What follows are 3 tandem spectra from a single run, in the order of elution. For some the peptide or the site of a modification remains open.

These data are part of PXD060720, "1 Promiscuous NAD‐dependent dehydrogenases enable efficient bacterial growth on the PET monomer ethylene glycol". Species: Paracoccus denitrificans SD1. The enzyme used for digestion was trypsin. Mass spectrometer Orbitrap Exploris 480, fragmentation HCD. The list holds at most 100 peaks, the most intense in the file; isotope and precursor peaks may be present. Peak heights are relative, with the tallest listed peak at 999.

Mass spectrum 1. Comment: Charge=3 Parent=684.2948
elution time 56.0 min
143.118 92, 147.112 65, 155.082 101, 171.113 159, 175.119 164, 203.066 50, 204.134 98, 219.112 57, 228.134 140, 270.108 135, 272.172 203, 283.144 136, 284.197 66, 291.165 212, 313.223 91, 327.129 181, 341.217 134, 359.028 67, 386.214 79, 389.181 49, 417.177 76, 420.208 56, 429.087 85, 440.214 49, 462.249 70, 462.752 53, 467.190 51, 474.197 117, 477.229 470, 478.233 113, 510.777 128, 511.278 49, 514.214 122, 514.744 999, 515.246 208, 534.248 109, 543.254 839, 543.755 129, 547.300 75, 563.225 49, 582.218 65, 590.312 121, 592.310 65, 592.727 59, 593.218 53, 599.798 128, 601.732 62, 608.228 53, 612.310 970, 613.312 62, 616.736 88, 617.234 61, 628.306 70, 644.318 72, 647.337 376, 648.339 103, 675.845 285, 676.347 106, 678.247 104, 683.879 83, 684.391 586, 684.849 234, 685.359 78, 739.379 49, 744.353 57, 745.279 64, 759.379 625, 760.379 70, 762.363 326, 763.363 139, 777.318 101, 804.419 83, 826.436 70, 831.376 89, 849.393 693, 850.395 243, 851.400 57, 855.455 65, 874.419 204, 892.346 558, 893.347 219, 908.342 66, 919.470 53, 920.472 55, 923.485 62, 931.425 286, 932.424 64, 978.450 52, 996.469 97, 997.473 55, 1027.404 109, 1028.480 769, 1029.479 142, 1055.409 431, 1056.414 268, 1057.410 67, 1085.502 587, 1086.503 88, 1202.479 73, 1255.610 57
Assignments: 147.11 -> y1+, 204.13 -> y2+, 291.17 -> y3+, 420.21 -> y4+, 477.23 -> y5+, 590.31 -> y6+, 647.34 -> y7+, 762.36 -> y8+, 849.39 -> y9+, 996.47 -> y10+, 563.23 -> b4+, 678.25 -> b5+, 777.32 -> b6+, 892.35 -> b7+, 1055.41 -> b8+, 1202.48 -> b9+, 744.35 -> y8-H2O+, 831.38 -> y9-H2O+, 978.45 -> y10-H2O+, 283.14 -> a2+, 228.13 -> internal GIG, 467.19 -> internal DHDV, 478.23 -> y5+ isotope, 648.34 -> y7+ isotope, 763.36 -> y8+ isotope, 850.40 -> y9+ isotope, 851.40 -> y9+ 2nd isotope, 893.35 -> b7+ isotope, 997.47 -> y10+ isotope, 1056.41 -> b8+ isotope, 1057.41 -> b8+ 2nd isotope
Interpretation: FYDHDVDYFSN[Deamidated]GIGESGK (near certain)

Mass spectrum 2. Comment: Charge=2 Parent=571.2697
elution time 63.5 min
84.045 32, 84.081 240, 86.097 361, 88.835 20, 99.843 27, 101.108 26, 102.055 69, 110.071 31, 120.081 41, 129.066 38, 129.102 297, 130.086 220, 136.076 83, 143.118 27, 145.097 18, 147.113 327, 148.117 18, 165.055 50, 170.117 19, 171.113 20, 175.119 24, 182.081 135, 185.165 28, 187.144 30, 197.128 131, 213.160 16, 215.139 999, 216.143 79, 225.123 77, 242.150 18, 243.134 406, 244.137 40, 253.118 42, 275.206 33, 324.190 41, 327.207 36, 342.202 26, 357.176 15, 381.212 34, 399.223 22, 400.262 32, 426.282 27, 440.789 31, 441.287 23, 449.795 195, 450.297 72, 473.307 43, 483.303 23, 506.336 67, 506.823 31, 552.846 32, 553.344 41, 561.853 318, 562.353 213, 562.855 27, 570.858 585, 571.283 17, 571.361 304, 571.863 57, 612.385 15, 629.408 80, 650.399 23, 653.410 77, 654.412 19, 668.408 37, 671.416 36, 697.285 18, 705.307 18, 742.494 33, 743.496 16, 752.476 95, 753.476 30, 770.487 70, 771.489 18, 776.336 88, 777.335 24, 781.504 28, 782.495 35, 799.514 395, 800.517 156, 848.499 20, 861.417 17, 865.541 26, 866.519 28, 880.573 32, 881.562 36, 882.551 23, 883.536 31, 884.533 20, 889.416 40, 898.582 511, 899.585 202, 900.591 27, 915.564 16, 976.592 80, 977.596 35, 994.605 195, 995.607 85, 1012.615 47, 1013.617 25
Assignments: 182.08 -> y1+, 253.12 -> y2+, 776.34 -> b7+, 889.42 -> b8+, 86.10 -> imm. L/I, 110.07 -> imm. H, 120.08 -> imm. F, 136.08 -> imm. Y, 777.34 -> b7+ isotope
Interpretation: FHDTFGALAY (toss-up)

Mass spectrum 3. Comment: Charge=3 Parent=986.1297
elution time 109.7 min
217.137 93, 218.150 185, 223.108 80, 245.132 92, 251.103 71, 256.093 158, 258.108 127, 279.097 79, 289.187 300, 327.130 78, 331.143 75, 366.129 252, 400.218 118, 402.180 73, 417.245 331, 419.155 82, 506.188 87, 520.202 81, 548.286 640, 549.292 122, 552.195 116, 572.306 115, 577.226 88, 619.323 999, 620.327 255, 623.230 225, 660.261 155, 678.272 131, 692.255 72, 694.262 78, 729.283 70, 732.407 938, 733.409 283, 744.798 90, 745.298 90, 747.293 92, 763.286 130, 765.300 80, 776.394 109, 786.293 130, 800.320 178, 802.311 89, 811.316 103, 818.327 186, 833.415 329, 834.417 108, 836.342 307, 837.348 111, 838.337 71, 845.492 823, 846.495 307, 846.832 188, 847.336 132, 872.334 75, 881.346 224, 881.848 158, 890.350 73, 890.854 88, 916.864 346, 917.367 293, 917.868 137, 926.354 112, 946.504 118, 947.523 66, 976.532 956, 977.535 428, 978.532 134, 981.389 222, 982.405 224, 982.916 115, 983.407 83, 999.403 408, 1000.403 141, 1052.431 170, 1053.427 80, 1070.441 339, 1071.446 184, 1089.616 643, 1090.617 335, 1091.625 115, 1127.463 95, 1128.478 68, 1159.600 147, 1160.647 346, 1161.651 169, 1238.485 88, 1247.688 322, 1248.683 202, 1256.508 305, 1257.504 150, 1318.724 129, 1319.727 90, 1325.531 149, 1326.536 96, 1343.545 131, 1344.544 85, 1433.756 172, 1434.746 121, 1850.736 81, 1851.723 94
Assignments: 218.15 -> y2+, 289.19 -> y3+, 417.25 -> y4+, 548.29 -> y5+, 619.32 -> y6+, 732.41 -> y7+, 845.49 -> y8+, 258.11 -> b3+, 520.20 -> b5+, 577.23 -> b6+, 678.27 -> b7+, 765.30 -> b8+, 836.34 -> b9+, 999.40 -> b10+, 1070.44 -> b11+, 1127.46 -> b12+, 1256.51 -> b13+, 1343.55 -> b14+, 1850.74 -> b19+, 400.22 -> y4-NH3+, 660.26 -> b7-H2O+, 747.29 -> b8-H2O+, 818.33 -> b9-H2O+, 981.39 -> b10-H2O+, 1052.43 -> b11-H2O+, 1238.49 -> b13-H2O+, 1325.53 -> b14-H2O+, 223.11 -> internal SY-CO, 251.10 -> internal SY, 279.10 -> internal YD, 331.14 -> internal AMQ, 366.13 -> internal SYD, 402.18 -> internal AMQA, 549.29 -> y5+ isotope, 620.33 -> y6+ isotope, 733.41 -> y7+ isotope, 837.35 -> b9+ isotope, 846.50 -> y8+ isotope, 1000.40 -> b10+ isotope, 1053.43 -> b11-H2O+ isotope, 1071.45 -> b11+ isotope, 1257.50 -> b13+ isotope, 1326.54 -> b14-H2O+ isotope, 1344.54 -> b14+ isotope
Interpretation: EAGFDGTSAYAGESYDASALM[Oxidation]LLAMQAAK as its M+1 isotope (very likely)